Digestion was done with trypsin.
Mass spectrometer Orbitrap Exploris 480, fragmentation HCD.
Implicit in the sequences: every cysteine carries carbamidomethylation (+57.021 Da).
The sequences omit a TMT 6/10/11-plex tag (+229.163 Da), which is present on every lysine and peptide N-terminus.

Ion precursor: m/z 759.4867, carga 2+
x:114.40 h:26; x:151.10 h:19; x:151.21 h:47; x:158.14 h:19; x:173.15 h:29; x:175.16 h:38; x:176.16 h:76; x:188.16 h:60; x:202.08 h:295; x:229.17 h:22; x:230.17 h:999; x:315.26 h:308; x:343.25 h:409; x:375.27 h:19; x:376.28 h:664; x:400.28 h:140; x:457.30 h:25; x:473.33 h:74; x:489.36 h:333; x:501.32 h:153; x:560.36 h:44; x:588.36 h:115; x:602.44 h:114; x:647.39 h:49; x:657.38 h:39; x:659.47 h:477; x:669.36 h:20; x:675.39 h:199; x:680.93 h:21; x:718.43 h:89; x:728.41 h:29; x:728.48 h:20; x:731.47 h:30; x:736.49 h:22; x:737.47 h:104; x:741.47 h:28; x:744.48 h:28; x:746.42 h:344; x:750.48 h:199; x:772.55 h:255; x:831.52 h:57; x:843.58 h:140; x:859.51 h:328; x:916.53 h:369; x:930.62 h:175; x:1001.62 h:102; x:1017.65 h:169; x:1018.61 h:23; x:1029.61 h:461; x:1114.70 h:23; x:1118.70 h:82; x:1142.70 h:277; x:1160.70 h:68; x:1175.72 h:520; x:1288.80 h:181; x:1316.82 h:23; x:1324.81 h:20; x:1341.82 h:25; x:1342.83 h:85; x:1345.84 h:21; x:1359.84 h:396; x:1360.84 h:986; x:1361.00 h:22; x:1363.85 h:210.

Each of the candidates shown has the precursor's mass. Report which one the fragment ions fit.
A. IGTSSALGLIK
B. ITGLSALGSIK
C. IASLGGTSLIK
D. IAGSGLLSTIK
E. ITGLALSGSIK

The answer is A.

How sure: 99%
What each peak is: y1 = 376.28, y2 = 489.36, y3 = 602.44, y4 = 659.47, y5 = 772.55, y6 = 843.58, y7 = 930.62, y8 = 1017.65, y9 = 1118.70, y10 = 1175.72, b1 = 343.25, b2 = 400.28, b3 = 501.32, b4 = 588.36, b5 = 675.39, b6 = 746.42, b7 = 859.51, b8 = 916.53, b9 = 1029.61, b10 = 1142.70, y7-NH3^2 = 457.30, b5-H2O = 657.38, b6-H2O = 728.41, a1 = 315.26, a3 = 473.33, a4 = 560.36, a5 = 647.39, a6 = 718.43, a7 = 831.52, a9 = 1001.62, a10 = 1114.70, precursor-H2O^2 = 750.48, whole tag = 230.17